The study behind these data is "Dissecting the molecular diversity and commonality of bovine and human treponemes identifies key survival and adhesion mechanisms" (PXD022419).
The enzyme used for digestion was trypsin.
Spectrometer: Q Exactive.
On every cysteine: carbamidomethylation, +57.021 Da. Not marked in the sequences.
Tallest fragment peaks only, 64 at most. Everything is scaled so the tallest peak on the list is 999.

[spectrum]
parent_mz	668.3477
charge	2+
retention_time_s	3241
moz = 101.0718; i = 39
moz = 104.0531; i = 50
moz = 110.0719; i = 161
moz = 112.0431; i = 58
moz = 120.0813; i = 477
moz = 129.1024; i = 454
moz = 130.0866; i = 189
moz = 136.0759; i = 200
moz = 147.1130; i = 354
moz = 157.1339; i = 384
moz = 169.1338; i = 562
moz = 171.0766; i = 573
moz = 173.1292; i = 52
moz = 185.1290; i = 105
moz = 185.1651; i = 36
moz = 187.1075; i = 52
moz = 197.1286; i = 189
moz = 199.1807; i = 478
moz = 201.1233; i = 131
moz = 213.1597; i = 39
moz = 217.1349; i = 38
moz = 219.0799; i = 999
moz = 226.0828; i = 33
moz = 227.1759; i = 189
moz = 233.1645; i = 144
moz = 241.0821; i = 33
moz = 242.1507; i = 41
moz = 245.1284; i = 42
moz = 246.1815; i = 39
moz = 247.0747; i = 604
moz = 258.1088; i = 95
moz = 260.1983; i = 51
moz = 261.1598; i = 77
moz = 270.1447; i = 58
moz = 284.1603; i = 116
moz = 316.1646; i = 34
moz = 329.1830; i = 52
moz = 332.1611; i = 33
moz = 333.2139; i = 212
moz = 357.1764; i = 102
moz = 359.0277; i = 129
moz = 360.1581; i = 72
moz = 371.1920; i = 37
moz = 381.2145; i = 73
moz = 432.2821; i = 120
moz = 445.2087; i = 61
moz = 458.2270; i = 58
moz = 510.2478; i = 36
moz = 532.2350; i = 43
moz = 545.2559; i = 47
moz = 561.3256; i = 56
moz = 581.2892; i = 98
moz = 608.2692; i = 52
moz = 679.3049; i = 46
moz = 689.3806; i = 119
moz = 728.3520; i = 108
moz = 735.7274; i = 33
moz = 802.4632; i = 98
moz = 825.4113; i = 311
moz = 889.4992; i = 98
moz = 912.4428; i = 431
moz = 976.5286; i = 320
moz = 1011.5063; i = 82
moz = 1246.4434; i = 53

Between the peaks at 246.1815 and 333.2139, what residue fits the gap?
The difference is 87.0324, which corresponds to serine (S), residue mass 87.0320.

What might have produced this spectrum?
DMLSSIQEVSVK (confident, 99%)

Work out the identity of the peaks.
219.0799 a2, 247.0747 b2, 129.1024 y1-18, 147.1130 y1, 976.5286 y9, 333.2139 y3, 130.0866 y1-17, 432.2821 y4, 689.3806 y6, 357.1764 internal QEV, 889.4992 y8, 802.4632 y7, 360.1581 b3, 458.2270 internal SIQE, 561.3256 y5, 329.1830 internal SIQ, 104.0531 M immonium, 246.1815 y2, 101.0718 Q immonium, 371.1920 internal IQE, 332.1611 a3

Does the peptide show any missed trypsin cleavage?
None.

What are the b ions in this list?
b2 and b3.

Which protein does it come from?
Methyl-accepting chemotaxis protein (TPE_2659, S6A577, Treponema pedis), residues 126 to 137.

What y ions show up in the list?
y1, y2, y3, y4, y5, y6, y7, y8 and y9.